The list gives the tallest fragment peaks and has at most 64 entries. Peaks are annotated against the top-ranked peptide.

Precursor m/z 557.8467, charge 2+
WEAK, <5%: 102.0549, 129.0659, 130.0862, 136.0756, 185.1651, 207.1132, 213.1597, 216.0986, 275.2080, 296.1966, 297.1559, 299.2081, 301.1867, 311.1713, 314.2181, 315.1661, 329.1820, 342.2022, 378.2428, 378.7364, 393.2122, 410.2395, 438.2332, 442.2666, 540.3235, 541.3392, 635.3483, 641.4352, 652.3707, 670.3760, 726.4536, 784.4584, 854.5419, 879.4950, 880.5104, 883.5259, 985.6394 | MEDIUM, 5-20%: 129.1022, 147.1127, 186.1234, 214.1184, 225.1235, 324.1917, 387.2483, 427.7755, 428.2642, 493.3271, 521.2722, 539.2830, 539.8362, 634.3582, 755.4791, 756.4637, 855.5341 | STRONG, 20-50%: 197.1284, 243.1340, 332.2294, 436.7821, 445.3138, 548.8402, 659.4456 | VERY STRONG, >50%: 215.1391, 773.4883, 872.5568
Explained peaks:
* 872.5568 = y8
* 215.1391 = a2
* 773.4883 = y7
* 548.8402 = p-H2O²⁺
* 243.1340 = b2
* 659.4456 = y6
* 332.2294 = y3
* 436.7821 = y8²⁺
* 445.3138 = y4
* 539.2830 = b5-H2O
* 756.4637 = y7-NH3
* 147.1127 = y1
* 129.1022 = y1-H2O
* 225.1235 = b2-H2O
* 428.2642 = y8-NH3²⁺
* 214.1184 = VN internal
* 855.5341 = y8-NH3
* 186.1234 = GK internal
* 387.2483 = y7²⁺
* 324.1917 = b3-H2O
* 493.3271 = y9²⁺
* 755.4791 = y7-H2O
* 427.7755 = y8-H2O²⁺
* 854.5419 = y8-H2O
* 315.1661 = VNT internal
* 329.1820 = NTL internal
* 216.0986 = NT internal
* 130.0862 = y1-NH3
* 275.2080 = y2
* 442.2666 = NTLI internal
* 342.2022 = b3
* 652.3707 = b6-H2O
* 102.0549 = a1
* 299.2081 = IGK internal
* 185.1651 = IV-CO internal
* 378.2428 = y7-H2O²⁺
* 378.7364 = y7-NH3²⁺
* 314.2181 = y3-H2O
* 311.1713 = NTL-H2O internal
* 985.6394 = y9
* 641.4352 = y6-H2O
* 297.1559 = VNT-H2O internal
* 213.1597 = IV internal
* 670.3760 = b6
* 438.2332 = b4-H2O
Candidate: EIVNTLIGKK
Estimated confidence: almost certain
Modified residues: none | Elemental formula: C50H91N13O15 | Calculated monoisotopic mass: 1113.6758 Da | Error: +2.8 ppm | Backbone bonds with an ion: 8 of 9 | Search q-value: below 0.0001 | Neutral mass: 1113.679 Da

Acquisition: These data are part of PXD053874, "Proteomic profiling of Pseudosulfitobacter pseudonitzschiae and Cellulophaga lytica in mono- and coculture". The study's record names Cellulophaga lytica and Pseudosulfitobacter pseudonitzschiae. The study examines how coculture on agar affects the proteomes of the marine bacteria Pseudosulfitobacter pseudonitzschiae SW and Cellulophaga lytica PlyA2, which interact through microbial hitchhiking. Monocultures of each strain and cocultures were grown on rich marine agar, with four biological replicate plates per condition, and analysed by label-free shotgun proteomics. Conditions of this sample: material: cells from agar colonies; medium: RMAR agar (1.2% agar). Protease used: trypsin. Spectra were acquired by HCD fragmentation; the instrument was Orbitrap Exploris 480.